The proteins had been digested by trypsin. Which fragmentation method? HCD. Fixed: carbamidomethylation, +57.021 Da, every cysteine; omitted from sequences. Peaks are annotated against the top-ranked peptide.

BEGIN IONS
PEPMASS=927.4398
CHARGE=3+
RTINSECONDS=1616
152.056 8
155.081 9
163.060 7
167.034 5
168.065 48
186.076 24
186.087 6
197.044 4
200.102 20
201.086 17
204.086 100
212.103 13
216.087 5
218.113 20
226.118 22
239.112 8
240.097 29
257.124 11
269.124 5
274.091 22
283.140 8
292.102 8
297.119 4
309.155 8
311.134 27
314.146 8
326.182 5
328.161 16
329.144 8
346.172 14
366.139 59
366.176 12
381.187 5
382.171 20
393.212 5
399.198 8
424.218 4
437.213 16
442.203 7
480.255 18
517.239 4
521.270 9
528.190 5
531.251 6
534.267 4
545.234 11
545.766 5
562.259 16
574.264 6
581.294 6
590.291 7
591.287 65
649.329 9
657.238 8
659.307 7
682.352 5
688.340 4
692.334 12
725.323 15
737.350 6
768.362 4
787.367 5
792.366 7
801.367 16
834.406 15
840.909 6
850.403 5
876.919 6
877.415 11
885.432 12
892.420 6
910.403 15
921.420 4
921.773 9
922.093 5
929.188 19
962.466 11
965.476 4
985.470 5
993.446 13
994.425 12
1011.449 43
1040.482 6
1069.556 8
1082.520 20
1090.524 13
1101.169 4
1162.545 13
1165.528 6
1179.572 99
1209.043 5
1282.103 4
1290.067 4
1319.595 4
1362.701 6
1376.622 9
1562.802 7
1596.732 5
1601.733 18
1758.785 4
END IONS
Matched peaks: y(2) +QA = 218.11; y(3) +Q = 346.17; y(5) +GQ = 531.25; y(6) +Q = 659.31; y(7) +Q = 787.37; y(9) +PT = 985.47; y(10) +P = 1082.52; y(11) +P = 1179.57; b(2) +QQ = 257.12; b(3) +A = 328.16; b(4) +A = 399.20; b(5) +Y = 562.26; b(6) +Y = 725.32; b(8) +GQ = 910.40; b(9) +T = 1011.45; b(11) +PG = 1165.53; b(13) +PG = 1319.60; b(14) +G = 1376.62; b(16) +PQ = 1601.73; y(2)-H2O = 200.10; y(2)-NH3 = 201.09; y(3)-NH3 = 329.14; y(11)-NH3 = 1162.55; b(2)-H2O = 239.11; b(2)-NH3 = 240.10; b(3)-NH3 = 311.13; b(4)-H2O = 381.19; b(4)-NH3 = 382.17; b(5)-NH3 = 545.23; b(9)-H2O = 993.45; b(9)-NH3 = 994.43; a(5) = 534.27; internal-GPG = 212.10; internal-GPGG = 269.12; internal-GPQ = 283.14; internal-PGPG = 309.16; internal-QQG = 314.15; internal-PGPGG = 366.18; internal-PPPT = 393.21; internal-PPTQ = 424.22; internal-PGGPQ = 437.21; internal-QQGQ = 442.20; internal-PPPTQ = 521.27; internal-PPPTQQ = 649.33
First choice: QQAAYYGQTPGPGGPQPPPTQQGQQQA
P(correct): 99%
Not ruled out: none found
PTMs: none
Chemical formula: C120H178N36O41
Monoisotopic mass: 2779.2950 Da
Error: +0.9 ppm
Bond coverage: 18 of 26
Observed mass: 2779.298 Da